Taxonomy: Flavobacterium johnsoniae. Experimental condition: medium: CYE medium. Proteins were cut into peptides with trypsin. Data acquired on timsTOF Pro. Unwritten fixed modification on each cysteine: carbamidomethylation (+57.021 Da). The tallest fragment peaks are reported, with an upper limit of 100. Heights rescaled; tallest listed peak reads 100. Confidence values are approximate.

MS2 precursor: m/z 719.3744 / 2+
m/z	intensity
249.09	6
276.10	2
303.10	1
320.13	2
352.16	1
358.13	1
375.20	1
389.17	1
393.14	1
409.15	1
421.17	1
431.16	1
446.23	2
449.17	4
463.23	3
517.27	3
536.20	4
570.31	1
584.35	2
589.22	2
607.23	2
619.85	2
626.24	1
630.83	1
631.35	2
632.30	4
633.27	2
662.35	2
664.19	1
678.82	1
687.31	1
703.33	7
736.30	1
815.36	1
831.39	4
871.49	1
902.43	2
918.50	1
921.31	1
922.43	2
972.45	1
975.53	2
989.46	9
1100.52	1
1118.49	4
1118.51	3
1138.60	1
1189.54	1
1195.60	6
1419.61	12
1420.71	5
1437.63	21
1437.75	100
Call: NKGYGSSIDNVKR
Estimated probability: 90%
Modifications: none; Chemical formula: C60H100N20O21
Ions assigned: y(5) 631.35; y(8) +SSI 918.50; y(9) +G 975.53; y(10) +Y 1138.60; y(11) +G 1195.60; y(12)(2+) +K 662.35; b(4) 463.23; b(9) 922.43; b(11)-17 1118.51; parent 1437.75